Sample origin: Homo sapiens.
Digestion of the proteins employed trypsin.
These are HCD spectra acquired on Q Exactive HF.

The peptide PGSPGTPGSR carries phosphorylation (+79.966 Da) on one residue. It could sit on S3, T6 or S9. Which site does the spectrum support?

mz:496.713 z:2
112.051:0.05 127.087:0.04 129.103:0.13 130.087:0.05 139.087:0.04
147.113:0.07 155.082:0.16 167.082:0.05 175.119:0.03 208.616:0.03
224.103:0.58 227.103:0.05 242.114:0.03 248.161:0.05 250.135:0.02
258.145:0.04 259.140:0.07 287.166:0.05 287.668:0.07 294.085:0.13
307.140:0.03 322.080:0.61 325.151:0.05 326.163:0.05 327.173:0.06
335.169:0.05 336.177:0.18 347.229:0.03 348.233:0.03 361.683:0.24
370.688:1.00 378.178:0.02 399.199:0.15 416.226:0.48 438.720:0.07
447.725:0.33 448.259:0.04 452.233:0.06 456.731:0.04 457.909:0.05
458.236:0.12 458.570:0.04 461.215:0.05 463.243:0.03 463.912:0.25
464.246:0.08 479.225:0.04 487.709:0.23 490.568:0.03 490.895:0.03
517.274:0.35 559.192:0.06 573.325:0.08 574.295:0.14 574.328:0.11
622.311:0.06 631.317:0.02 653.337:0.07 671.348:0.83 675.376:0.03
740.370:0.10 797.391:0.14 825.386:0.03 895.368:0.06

It is S3, and not T6, that fits b_3 at 322.080, y_5 at 517.274 and y_7 at 671.348. Putting the modification on S3 matches b_3 at 322.080, y_4 at 416.226 and y_7 at 671.348; putting it on S9 does not. The modification is located at S3, i.e. PGS[Phospho]PGTPGSR.

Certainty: 99%
Marked peaks:
127.087: a_2
155.082: b_2
175.119: y_1
224.103: b_3-H3PO4
242.114: int. PGS
250.135: y_5-H2O++
259.140: y_5++
294.085: a_3
322.080: b_3
327.173: y_7-H2O++
336.177: y_7++
370.688: y_8-H3PO4++
378.178: b_5-H3PO4
399.199: y_4-NH3
416.226: y_4
447.725: parent-H3PO4++
479.225: b_6-H3PO4
487.709: parent-H2O++
517.274: y_5
559.192: b_6-H2O
574.295: y_6
653.337: y_7-H2O
671.348: y_7
740.370: y_8-H3PO4
797.391: y_9-H3PO4
895.368: y_9